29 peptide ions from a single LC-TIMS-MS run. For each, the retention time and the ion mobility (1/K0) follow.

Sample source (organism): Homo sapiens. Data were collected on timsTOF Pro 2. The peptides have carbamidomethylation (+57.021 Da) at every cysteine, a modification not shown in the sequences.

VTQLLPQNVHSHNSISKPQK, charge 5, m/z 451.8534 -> 1/K0 0.818, RT 35.9 min
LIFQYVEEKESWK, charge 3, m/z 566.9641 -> 1/K0 0.861, RT 69.9 min
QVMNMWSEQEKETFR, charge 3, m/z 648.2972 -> 1/K0 0.913, RT 60.0 min
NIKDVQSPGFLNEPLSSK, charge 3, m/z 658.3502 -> 1/K0 0.886, RT 62.8 min
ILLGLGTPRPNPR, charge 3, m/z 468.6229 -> 1/K0 0.861, RT 57.3 min
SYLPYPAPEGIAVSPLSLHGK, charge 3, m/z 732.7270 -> 1/K0 0.959, RT 81.9 min
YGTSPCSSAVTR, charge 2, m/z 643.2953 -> 1/K0 0.956, RT 31.5 min
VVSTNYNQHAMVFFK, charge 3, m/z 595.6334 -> 1/K0 0.947, RT 60.9 min
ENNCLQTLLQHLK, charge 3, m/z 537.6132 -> 1/K0 0.851, RT 77.8 min
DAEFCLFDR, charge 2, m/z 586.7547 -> 1/K0 0.912, RT 73.3 min
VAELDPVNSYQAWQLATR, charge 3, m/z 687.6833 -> 1/K0 0.945, RT 82.2 min
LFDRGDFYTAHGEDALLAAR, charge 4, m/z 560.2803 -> 1/K0 0.866, RT 70.1 min
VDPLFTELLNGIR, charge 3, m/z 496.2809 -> 1/K0 0.830, RT 100.7 min
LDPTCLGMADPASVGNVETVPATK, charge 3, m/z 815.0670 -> 1/K0 1.055, RT 78.3 min
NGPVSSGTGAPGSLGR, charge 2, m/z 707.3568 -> 1/K0 0.992, RT 39.2 min
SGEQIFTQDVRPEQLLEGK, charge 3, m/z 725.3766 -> 1/K0 0.934, RT 75.2 min
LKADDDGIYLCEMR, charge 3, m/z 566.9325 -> 1/K0 0.823, RT 59.6 min
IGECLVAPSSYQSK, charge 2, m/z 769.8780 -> 1/K0 1.045, RT 55.9 min
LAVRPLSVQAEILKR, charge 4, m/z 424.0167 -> 1/K0 0.798, RT 61.3 min
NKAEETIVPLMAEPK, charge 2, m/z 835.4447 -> 1/K0 1.099, RT 61.0 min
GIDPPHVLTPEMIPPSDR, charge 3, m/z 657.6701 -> 1/K0 0.879, RT 72.1 min
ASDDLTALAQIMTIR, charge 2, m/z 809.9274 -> 1/K0 1.090, RT 96.5 min
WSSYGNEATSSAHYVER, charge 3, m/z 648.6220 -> 1/K0 0.963, RT 46.7 min
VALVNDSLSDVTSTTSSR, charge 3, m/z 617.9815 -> 1/K0 0.911, RT 68.0 min
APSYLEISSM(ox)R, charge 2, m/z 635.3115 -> 1/K0 0.962, RT 54.1 min
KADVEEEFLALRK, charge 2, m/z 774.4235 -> 1/K0 1.090, RT 58.1 min
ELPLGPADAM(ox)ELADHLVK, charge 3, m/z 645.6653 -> 1/K0 0.944, RT 84.6 min
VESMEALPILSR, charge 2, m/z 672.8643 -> 1/K0 0.982, RT 75.2 min
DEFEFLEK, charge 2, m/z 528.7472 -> 1/K0 0.877, RT 70.4 min